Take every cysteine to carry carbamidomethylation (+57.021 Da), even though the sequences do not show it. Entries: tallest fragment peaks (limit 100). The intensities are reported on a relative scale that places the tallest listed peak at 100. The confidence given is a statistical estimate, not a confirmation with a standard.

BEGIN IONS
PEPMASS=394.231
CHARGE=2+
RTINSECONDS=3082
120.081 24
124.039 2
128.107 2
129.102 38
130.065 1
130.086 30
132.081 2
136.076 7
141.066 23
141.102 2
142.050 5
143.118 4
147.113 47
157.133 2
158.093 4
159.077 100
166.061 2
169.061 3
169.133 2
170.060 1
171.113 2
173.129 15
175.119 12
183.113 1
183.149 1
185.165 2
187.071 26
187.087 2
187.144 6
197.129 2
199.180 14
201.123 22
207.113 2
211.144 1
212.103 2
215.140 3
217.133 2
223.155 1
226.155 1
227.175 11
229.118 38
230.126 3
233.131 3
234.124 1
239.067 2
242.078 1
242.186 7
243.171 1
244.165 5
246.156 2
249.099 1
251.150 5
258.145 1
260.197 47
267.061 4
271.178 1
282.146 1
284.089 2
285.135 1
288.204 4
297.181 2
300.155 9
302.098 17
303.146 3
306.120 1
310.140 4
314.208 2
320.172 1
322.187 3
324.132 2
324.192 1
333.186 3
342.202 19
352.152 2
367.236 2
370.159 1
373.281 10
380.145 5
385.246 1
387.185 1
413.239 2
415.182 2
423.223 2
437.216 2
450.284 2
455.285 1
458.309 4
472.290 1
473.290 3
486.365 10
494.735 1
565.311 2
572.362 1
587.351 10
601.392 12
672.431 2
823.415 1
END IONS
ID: DADLILK (99%)
PTMs: none | Calculated mass: 786.4487 Da | Share of listed intensity explained: 66% | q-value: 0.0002 | Species: Treponema denticola | Stretches of unproven order: none
Ions assigned: y1-H2O = 129.10, y1-NH3 = 130.09, y1 = 147.11, a2 = 159.08, b2-H2O = 169.06, b2 = 187.07, internal-LI-CO = 199.18, internal-DL-CO = 201.12, internal-LI = 227.18, internal-DL = 229.12, y2-H2O = 242.19, y2-NH3 = 243.17, y2 = 260.20, b3-H2O = 284.09, internal-ADL = 300.16, b3 = 302.10, internal-DLI = 342.20, y3 = 373.28, a4 = 387.19, internal-ADLI = 413.24, b4 = 415.18, internal-DLIL = 455.29, y4 = 486.37, y5 = 601.39, y6 = 672.43

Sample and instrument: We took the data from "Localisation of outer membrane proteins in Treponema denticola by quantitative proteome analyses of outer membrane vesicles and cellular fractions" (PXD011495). Origin (species): Treponema denticola ATCC 35405. Sample details: strain: ATCC 35405. Digestion of the proteins employed trypsin. Acquired on Q Exactive.